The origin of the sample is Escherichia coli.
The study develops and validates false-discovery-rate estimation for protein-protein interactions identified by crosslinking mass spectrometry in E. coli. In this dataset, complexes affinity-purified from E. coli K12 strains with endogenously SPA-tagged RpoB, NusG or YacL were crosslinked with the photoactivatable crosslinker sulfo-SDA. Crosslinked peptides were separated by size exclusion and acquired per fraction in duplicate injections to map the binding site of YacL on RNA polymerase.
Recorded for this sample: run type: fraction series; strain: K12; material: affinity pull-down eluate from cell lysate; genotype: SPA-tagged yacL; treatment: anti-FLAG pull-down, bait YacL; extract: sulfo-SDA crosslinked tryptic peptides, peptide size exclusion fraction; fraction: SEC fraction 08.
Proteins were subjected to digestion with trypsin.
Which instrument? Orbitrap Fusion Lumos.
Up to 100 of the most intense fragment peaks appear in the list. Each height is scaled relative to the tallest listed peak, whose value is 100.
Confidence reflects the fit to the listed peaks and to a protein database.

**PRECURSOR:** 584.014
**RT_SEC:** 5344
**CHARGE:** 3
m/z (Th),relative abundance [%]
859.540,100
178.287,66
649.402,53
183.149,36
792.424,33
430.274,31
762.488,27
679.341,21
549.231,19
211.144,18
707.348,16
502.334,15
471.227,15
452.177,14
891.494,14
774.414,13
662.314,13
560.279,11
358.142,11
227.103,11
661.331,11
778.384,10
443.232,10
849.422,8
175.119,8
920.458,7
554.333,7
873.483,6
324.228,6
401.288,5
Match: QPQDPLLVPLFTLIR [confident]
PTMs: none; Molecular formula: C83H136N20O21; Bonds covered: 8 of 14; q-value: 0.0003; Protein match: Chaperone protein YcdY (ycdY, P75915); Location: 18-32; Protein's organism: Escherichia coli; Residues whose order the peaks leave open: Q1-L6
Ions assigned:
ion	m/z
y1	175.119
int. PL-CO	183.149
int. PL	211.144
int. PLL	324.228
y3	401.288
y7(2+)	430.274
b4-NH3	452.177
y4	502.334
b5-NH3	549.231
y5	649.402
b6-H2O	661.331
b6-NH3	662.314
b6	679.341
y6	762.488
b7-H2O	774.414
b7	792.424
y7	859.540
b8-H2O	873.483
b8	891.494